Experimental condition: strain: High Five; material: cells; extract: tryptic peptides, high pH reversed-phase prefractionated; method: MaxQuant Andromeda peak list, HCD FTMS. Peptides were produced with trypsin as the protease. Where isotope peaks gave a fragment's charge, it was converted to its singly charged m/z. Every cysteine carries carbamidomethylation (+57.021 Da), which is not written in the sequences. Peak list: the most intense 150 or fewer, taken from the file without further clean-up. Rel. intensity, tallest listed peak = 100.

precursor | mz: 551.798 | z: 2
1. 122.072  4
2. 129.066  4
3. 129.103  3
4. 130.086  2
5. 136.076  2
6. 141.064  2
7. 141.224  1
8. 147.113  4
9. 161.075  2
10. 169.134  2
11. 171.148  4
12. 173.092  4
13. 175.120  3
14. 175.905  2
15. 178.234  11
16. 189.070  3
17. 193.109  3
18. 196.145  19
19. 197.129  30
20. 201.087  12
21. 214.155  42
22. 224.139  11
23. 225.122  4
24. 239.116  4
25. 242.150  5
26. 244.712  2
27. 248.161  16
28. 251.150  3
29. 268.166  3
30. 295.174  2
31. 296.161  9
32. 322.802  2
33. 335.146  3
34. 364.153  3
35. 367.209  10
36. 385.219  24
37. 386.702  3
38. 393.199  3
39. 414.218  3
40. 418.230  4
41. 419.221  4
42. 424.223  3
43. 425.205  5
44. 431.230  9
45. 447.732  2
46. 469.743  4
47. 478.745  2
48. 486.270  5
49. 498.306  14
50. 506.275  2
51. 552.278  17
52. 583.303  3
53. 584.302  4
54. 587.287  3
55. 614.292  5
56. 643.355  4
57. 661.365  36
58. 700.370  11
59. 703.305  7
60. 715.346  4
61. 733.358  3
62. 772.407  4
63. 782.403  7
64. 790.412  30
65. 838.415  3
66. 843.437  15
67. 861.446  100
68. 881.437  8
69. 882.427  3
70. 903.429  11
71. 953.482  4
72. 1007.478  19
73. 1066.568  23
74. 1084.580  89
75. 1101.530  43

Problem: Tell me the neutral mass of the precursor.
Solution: 1101.581 Da; that is (m/z − 1.00728) times 2.

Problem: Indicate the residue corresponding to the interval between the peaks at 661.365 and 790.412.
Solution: The difference is 129.047, which corresponds to glutamate (E), residue mass 129.043.

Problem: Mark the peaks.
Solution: y7 861.446, a2 214.155, y5 661.365, y6 790.412, y3 385.219, y2 248.161, y7-18 843.437, y4 498.306, int(AE) 201.087, b2-18 224.139, b6-18 700.370, y3-18 367.209, y7^2 431.230, b3-17 296.161, b2 242.150, b4-17 425.205, y1 147.113, b7-18^2 419.221, y5-18 643.355, y6-18 772.407, b8-18^2 469.743, b2-17 225.122, int(AE-28) 173.092, int(HT) 239.116, b7-17 838.415, y6-18^2 386.702, b4-18 424.223, int(AEY) 364.153, int(LH) 251.150, b5-18 587.287, y1-18 129.103, b8^2 478.745, b3-18 295.174, y1-17 130.086, imm(Y) 136.076

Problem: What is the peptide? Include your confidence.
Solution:
- QIAEYLHTK - firm

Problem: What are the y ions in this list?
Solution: y1, y2, y3, y4, y5, y6 and y7.